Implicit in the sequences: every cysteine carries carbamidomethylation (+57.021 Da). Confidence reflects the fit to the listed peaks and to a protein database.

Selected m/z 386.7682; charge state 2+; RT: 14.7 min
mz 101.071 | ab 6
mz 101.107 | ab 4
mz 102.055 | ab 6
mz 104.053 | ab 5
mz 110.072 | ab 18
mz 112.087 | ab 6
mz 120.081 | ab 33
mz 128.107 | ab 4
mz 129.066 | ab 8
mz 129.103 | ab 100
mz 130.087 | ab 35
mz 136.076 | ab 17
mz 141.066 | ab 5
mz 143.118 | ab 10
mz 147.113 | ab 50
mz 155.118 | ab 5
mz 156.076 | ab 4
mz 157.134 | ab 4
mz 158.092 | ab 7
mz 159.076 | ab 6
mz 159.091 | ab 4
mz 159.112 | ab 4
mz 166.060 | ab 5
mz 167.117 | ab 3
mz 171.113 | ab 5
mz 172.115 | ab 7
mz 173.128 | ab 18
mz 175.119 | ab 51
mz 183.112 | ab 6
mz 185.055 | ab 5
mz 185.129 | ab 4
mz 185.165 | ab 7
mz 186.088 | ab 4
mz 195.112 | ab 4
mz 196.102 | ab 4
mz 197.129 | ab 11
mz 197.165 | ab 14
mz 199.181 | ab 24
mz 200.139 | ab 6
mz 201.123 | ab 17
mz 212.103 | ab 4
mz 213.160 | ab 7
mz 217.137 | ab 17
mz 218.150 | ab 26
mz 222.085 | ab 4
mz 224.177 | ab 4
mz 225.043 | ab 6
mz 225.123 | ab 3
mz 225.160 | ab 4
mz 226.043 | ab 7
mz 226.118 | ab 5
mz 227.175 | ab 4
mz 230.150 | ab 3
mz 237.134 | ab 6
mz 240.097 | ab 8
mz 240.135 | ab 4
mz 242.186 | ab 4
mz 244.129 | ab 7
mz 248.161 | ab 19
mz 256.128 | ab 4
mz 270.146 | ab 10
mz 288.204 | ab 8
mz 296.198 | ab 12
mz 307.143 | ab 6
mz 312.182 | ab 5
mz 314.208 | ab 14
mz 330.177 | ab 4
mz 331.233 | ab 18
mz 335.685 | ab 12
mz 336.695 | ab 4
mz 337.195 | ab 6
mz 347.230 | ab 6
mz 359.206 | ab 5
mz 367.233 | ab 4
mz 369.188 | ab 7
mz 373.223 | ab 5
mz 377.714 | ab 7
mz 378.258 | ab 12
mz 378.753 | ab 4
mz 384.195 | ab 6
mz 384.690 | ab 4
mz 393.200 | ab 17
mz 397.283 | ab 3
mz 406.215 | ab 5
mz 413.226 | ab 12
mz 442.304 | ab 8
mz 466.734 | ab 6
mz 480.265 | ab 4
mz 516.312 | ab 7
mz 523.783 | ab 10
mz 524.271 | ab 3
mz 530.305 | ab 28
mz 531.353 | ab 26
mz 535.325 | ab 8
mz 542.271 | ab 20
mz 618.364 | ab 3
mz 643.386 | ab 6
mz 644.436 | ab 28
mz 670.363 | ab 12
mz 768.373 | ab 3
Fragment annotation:
  147.113 y1
  218.150 y2
  331.233 y3
  531.353 y5
  644.436 y6
  242.186 b2
  442.304 b4
  129.103 y1-H2O
  130.087 y1-NH3
  200.139 y2-H2O
  201.123 y2-NH3
  314.208 y3-NH3
  224.177 b2-H2O
  225.160 b2-NH3
  101.107 a1
  378.258 parent-NH3 2+
Putative IDs:
- KLSILAK	85%
- KISLLAK	10%
The sequence fits with Ile and with Leu.
Molecular formula: C36H69N9O9 | Calculated mass: 771.5218 Da | Order not shown by the fragments: S3-I4

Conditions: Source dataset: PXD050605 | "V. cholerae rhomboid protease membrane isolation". Organism of origin: Vibrio cholerae O1 biovar El Tor str. N16961. Recorded for this sample: strain: N16961; material: membrane fraction; fraction: gel band 10. The protease here was trypsin. Instrument for these spectra: Orbitrap Fusion Lumos.